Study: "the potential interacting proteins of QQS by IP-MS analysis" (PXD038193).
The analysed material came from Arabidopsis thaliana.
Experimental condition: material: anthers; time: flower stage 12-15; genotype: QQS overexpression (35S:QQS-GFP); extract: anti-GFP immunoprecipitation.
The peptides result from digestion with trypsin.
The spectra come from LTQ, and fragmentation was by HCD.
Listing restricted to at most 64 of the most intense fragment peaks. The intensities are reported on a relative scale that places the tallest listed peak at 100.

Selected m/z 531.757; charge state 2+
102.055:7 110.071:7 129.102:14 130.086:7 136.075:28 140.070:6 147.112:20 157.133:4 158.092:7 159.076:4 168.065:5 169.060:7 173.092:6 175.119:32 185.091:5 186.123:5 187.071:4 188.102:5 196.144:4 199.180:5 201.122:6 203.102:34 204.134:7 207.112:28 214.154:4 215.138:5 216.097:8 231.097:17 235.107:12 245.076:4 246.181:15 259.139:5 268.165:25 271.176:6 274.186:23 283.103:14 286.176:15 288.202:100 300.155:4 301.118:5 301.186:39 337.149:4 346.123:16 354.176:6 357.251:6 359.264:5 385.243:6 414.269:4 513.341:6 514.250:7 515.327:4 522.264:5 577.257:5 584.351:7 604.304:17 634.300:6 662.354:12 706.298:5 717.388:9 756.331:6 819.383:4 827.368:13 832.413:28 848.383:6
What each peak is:
203.10: a2
175.12: y1
832.41: y7
274.19: y2
604.30: y5
231.10: b2
346.12: b3
717.39: y6
102.06: imm E
158.09: y1-NH3
259.14: y4++
Proposed sequence: TEDLSQDVR
Reliability: confident, 99%
Also possible: n/a
Chemical formula: C42H71N13O19 | Bond coverage: 6 of 8 | Precursor neutral mass: 1061.499 Da